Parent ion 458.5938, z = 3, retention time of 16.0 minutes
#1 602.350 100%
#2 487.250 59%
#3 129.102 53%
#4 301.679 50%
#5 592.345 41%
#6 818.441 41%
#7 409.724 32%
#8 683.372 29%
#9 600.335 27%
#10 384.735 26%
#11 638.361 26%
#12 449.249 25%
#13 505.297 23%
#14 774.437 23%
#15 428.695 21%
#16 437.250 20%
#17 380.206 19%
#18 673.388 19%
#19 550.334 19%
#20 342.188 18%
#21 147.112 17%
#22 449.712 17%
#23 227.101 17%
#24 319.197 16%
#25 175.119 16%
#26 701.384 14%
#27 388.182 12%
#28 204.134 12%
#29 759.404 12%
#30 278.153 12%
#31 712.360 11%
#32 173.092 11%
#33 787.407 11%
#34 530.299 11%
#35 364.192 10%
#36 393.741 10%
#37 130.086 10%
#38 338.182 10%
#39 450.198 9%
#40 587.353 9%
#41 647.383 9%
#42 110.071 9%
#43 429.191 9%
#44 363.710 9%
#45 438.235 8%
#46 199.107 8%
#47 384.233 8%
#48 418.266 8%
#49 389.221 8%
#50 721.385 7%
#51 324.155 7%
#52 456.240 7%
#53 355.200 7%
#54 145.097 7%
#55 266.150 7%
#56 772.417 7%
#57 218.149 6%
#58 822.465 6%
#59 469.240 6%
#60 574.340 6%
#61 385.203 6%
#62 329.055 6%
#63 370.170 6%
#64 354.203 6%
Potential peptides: {"KGSDVLTAPSVTAK": "99%"}
Elemental formula: C59H104N16O21
Backbone bonds with an ion: 10 of 13
Protein: Type II and III secretion system protein (Amuc_1098, B2UR39)
Location: 654-667
Interpreted peaks: 129.102 y1-18, 130.086 y1-17, 145.097 TA-28 internal, 147.112 y1, 173.092 TA internal, 218.149 y2, 301.679 y6^2, 319.197 y3, 342.188 b7-18^2, 370.170 b4-18, 388.182 b4, 418.266 y4, 469.240 b5-18, 487.250 b5, 505.297 y5, 600.335 b6, 602.350 y6, 673.388 y7, 683.372 b7-18, 701.384 b7, 772.417 b8, 774.437 y8

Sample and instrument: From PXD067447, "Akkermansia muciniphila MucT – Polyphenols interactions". The sample was obtained from Akkermansia muciniphila ATCC BAA-835. Sample conditions: strain: MucT (ATCC BAA-835); material: cells; medium: basal medium; treatment: vehicle control; time: 21 h. Digestion: trypsin. Fragmentation was carried out by HCD, with Orbitrap Exploris 480 as the instrument.